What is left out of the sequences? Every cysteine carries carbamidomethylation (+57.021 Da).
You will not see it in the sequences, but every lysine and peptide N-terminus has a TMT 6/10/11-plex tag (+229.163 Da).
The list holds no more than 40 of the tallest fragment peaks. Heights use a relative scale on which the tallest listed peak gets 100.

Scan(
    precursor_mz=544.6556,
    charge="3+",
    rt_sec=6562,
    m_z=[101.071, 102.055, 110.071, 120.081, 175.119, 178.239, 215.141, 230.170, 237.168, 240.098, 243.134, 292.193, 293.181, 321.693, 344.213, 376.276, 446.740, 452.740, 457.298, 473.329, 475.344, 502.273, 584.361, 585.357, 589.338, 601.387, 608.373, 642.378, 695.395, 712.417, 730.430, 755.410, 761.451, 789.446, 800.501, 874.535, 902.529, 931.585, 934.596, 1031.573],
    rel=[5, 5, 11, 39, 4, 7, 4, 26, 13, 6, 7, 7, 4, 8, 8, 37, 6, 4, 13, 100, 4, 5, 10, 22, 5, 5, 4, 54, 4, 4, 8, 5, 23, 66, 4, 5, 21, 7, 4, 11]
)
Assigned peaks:
mz,ion
376.276,y1
473.329,y2
237.168,y2 2+
601.387,y3
730.430,y4
344.213,b1
457.298,b2
585.357,b3
642.378,b4
789.446,b5
902.529,b6
1031.573,b7
584.361,y3-NH3
712.417,y4-H2O
761.451,a5
874.535,a6
215.141,internal-LE-CO
243.134,internal-LE
101.071,Imm-Q
102.055,Imm-E
120.081,Imm-F
230.170,tag ion
Peptide call: NLQGFLEQPK
Conf.: 99%
Chemical formula: C69[13C]8H124N16[15N]2O20; Monoisotopic mass: 1630.9448 Da; Mass error: +0.1 ppm; Precursor neutral mass: 1630.945 Da

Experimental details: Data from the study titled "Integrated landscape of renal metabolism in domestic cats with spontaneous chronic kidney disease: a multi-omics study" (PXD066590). The sample derives from Felis catus. Recorded for this sample: material: kidney medulla. The sample was digested using trypsin. Analysis was carried out on Orbitrap Fusion Lumos.